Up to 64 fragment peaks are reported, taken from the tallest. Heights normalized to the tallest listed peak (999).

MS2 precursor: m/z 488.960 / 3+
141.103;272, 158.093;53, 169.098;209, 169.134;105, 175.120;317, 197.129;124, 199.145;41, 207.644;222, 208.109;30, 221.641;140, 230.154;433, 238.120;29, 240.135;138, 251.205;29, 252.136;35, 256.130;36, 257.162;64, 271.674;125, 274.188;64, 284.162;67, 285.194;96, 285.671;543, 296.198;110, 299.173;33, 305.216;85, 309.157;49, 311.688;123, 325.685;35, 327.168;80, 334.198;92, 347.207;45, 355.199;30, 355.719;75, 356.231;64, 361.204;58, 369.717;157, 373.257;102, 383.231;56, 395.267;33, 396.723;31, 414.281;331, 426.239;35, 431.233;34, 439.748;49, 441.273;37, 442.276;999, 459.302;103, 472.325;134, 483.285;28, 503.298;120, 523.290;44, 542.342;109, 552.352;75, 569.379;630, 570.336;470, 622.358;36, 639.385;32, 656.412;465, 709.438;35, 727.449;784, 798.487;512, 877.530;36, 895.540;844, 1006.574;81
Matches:
* [TMTpro]-HQPAASPVVVR (0.99)
Elemental formula: C59[13C]7H110N18[15N]2O17; Bond coverage: 10 of 10; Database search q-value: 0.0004; Source protein: Myelin-associated oligodendrocyte basic protein (Mobp, Q9D2P8); Precursor neutral mass: 1463.858 Da; Order not fixed by the main ion series: none
Fragment ions: 141.10 = internal PA-CO; 158.09 = y1-NH3; 169.10 = internal PA; 169.13 = internal PV-CO; 175.12 = y1; 197.13 = internal PV; 199.15 = internal VV; 221.64 = b1++; 238.12 = internal ASP-H2O; 240.14 = internal PAA; 256.13 = internal ASP; 257.16 = y2-NH3; 274.19 = y2; 284.16 = internal SPV; 285.19 = y5++; 285.67 = b2++; 296.20 = internal PVV; 305.22 = tag ion; 325.69 = b3-NH3++; 327.17 = internal PAAS; 334.20 = b3++; 355.20 = internal ASPV; 355.72 = y7-NH3++; 356.23 = y3-NH3; 361.20 = b4-NH3++; 369.72 = b4++; 373.26 = y3; 383.23 = internal SPVV; 395.27 = internal PVVV; 396.72 = b5-NH3++; 414.28 = a1; 439.75 = b6-H2O++; 442.28 = b1; 472.33 = y4; 483.29 = precursor-NH3+++; 503.30 = y10-H2O++; 523.29 = internal PAASPV; 542.34 = a2; 552.35 = y5-NH3; 569.38 = y5; 570.34 = b2; 656.41 = y6; 709.44 = y7-H2O; 727.45 = y7; 798.49 = y8; 877.53 = y9-H2O; 895.54 = y9; 1006.57 = y10-NH3

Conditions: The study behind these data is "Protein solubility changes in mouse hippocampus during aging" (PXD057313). The material is from Mus musculus. Sample details: run type: fraction series; material: hippocampus; fraction: 34. The proteins were cleaved with trypsin. Mass spectrometer: Orbitrap Exploris 480. Fragmentation method: HCD.